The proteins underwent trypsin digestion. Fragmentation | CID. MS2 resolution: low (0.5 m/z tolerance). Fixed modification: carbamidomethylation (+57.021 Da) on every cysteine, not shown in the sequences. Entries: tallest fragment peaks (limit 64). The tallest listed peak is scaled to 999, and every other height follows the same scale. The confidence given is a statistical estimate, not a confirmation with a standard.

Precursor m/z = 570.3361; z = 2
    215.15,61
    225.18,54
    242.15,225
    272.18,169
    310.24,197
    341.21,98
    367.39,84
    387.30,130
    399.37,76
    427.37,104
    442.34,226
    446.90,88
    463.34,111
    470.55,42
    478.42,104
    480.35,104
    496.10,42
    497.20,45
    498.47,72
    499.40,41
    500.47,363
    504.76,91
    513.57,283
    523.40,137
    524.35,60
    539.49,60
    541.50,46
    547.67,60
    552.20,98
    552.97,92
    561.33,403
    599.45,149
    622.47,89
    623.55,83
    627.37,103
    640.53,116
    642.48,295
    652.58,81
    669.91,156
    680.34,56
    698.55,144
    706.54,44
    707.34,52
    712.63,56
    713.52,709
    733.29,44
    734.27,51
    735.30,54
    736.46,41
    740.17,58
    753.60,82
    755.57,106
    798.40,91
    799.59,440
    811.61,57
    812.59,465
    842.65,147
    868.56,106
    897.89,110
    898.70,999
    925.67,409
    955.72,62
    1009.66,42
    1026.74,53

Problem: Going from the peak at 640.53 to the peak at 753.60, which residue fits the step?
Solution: A residue mass of 113.08, that of leucine or isoleucine (L/I), matches the observed gap of 113.07.

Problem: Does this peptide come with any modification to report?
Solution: Yes. To report: a heavy SILAC label on R10.

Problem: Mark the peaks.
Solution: {"b2": 215.15, "y2": 272.18, "b3-H2O": 310.24, "y3": 387.30, "a4": 399.37, "b4": 427.37, "y8(2+)": 463.34, "y4": 500.47, "b5-H2O": 523.40, "b5": 541.50, "parent-H2O(2+)": 561.33, "y5": 599.45, "b6-H2O": 622.47, "b6": 640.53, "y6": 713.52, "b7": 753.60, "y7": 812.59, "b8": 868.56, "y8": 925.67, "b9": 955.72, "y9-NH3": 1009.66, "y9": 1026.74}

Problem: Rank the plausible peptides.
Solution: LTIVNVIDSR[+10.0083]
Confidence: 99%
Lower-ranked matches: none

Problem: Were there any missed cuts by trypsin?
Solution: The peptide contains none.

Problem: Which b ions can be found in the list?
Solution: b2, b4, b5, b6, b7, b8 and b9.

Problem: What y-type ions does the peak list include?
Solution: y2, y3, y4, y5, y6, y7, y8 and y9.